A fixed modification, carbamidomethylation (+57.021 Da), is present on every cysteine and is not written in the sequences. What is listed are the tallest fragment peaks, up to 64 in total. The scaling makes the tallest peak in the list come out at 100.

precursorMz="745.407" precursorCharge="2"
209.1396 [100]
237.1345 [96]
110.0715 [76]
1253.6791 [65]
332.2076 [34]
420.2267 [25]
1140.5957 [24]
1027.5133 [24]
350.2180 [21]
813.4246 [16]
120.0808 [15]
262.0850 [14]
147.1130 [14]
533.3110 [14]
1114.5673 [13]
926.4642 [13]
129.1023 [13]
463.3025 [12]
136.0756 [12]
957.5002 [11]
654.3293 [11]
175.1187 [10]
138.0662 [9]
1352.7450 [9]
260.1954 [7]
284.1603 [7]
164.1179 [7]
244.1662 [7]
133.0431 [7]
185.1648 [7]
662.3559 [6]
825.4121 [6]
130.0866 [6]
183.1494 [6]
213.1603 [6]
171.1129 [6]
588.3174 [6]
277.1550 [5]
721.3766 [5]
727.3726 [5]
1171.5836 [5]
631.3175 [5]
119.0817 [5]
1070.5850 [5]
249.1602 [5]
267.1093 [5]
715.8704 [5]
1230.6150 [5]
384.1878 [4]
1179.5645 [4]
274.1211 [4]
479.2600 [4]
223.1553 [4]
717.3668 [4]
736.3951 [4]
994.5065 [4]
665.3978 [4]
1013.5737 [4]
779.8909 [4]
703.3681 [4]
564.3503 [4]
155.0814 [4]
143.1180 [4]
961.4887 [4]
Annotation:
y1+ +K	147.1130
y2+ +L	260.1954
y3+ +C	420.2267
y4+ +I	533.3110
y5+ +E	662.3559
y6+ +Y	825.4121
y7+ +T	926.4642
y8+ +T	1027.5133
y9+ +L	1140.5957
y10+ +L	1253.6791
y11+ +V	1352.7450
b2+ +HV	237.1345
b3+ +L	350.2180
b4+ +L	463.3025
b5+ +T	564.3503
b6+ +T	665.3978
b8+ +YE	957.5002
b8++	479.2600
b9+ +I	1070.5850
b10+ +C	1230.6150
y1-H2O+	129.1023
y1-NH3+	130.0866
b3-H2O+	332.2076
a2+	209.1396
p-H2O++	736.3951
int VL-CO	185.1648
int VL	213.1603
int IC	274.1211
immonium H	110.0715
immonium C(cam)	133.0431
immonium Y	136.0756
Proposed sequence: HVLLTTYEICLK
Confidence: 99%
Lower-ranked matches: nothing close
PTMs: only the fixed ones
Chemical formula: C68H112N16O19S
Calculated mass: 1488.8010 Da
Backbone bonds with an ion: 11 of 11
Species: Homo sapiens
Observed mass: 1488.799 Da

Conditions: Biological source: Homo sapiens. The technique used to fragment the peptides was HCD.